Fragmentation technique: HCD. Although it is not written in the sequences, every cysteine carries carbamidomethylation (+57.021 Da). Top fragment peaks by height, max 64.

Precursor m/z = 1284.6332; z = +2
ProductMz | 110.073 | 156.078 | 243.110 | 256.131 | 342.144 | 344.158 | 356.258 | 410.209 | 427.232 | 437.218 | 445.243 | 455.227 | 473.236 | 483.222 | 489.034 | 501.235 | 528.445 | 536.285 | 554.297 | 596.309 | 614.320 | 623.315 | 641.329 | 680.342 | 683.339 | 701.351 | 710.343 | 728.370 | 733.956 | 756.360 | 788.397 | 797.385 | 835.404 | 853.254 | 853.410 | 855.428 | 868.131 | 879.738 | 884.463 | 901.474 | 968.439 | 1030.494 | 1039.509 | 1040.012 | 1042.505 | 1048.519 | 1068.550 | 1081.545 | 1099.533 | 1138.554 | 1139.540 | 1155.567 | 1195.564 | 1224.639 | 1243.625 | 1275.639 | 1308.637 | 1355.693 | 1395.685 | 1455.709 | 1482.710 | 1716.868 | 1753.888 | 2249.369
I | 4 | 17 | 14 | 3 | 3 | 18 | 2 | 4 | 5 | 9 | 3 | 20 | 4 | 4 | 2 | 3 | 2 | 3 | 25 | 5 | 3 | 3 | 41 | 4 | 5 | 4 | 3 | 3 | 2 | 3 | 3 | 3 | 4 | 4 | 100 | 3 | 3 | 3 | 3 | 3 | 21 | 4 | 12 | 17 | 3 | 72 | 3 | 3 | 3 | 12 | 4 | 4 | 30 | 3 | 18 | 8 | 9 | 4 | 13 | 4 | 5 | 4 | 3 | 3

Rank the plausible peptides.
LGGSGTPGTSGTLSSLGGLDPDSPITSH
Probability: 99%

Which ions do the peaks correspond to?
110.073: imm. H
156.078: y1
243.110: y2
256.131: int. GTP
344.158: y3
445.243: a6
455.227: b6-H2O
473.236: b6
501.235: int. PGTSGT
536.285: y5-H2O
554.297: y5
623.315: y6-H2O
641.329: y6
710.343: b9-H2O
728.370: b9
756.360: y7
797.385: b10-H2O
835.404: y8-H2O
853.410: y8
968.439: y9
1039.509: y22-H2O(2+)
1040.012: y22-H2O(2+) isotope
1048.519: y22(2+)
1068.550: b13-H2O
1138.554: y11
1155.567: b14-H2O
1195.564: y12
1275.639: precursor-H2O(2+)
1308.637: y13
1355.693: b16-H2O
1395.685: y14
1482.710: y15
1753.888: y18

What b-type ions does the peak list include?
b6 and b9.

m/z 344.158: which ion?
m/z 344.158 is assigned as y3, that is, the last 3 residues (TSH), charge 1+.

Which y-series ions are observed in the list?
y1, y2, y3, y5, y6, y7, y8, y9, y11, y12, y13, y14, y15, y18 and y22.